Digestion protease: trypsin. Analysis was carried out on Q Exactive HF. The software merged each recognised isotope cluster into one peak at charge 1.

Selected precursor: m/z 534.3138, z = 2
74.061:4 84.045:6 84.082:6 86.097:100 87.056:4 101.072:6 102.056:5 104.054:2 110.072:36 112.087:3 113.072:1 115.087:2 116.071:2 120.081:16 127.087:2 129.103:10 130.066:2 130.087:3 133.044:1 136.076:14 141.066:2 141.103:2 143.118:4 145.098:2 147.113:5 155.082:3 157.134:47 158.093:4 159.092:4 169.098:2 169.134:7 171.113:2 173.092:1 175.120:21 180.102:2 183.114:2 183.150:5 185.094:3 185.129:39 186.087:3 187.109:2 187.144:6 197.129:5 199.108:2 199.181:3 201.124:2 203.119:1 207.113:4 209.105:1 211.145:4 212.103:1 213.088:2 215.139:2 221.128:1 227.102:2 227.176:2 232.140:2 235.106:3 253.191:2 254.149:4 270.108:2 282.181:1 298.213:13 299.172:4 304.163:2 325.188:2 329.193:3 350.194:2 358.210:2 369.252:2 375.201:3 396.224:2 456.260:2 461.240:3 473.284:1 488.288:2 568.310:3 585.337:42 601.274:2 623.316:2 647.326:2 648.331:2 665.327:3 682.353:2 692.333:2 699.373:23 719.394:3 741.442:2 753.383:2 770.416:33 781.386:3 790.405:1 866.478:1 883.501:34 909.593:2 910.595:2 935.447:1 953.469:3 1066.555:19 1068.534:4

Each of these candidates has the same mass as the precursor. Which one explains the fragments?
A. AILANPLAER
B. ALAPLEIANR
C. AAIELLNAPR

Chosen: A (AILANPLAER).

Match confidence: confident
Peak assignments:
84.045,imm(E-H2O)
86.097,imm(L/I)
87.056,imm(N)
102.056,imm(E)
112.087,imm(R-NH3)
157.134,a(2)
158.093,y(1)-NH3
175.120,y(1)
183.150,internal PL-CO
185.129,b(2)
186.087,internal AN
199.181,internal IL-CO
211.145,internal PL
212.103,internal NP
227.176,internal IL
282.181,internal PLA
298.213,b(3)
299.172,internal LAN
304.163,y(2)
325.188,internal NPL
350.194,y(6)^2+
369.252,b(4)
375.201,y(3)
396.224,internal LANP
488.288,y(4)
568.310,y(5)-NH3
585.337,y(5)
682.353,y(6)-NH3
699.373,y(6)
753.383,y(7)-NH3
770.416,y(7)
866.478,y(8)-NH3
883.501,y(8)